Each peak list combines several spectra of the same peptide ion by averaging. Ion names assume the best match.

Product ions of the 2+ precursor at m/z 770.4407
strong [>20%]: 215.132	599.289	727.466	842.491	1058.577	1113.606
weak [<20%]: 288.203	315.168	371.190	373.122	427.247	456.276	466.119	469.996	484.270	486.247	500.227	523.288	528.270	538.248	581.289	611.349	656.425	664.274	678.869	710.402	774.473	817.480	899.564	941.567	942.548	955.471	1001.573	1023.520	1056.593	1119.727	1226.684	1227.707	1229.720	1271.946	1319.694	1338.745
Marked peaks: 288.203 (y2); 371.190 (internal DAAL); 427.247 (b4); 456.276 (a5); 484.270 (b5); 581.289 (b6-H2O); 599.289 (b6); 656.425 (y6); 727.466 (y7); 842.491 (y8); 941.567 (y9); 955.471 (b10); 1056.593 (y10); 1113.606 (y11); 1226.684 (y12); 1338.745 (y13-NH3)
What it could be:
1) AIELGDVDAALALLR [secure]
Mods: none | Chemical formula: C68H118N18O22 | Intensity explained: 61% | Backbone bonds with an ion: 9 of 14 | Residues the ladder does not order: A1-E3, L11-L13, L14-R15

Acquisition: Taxon: Zea mays. The experiment used CID for fragmentation.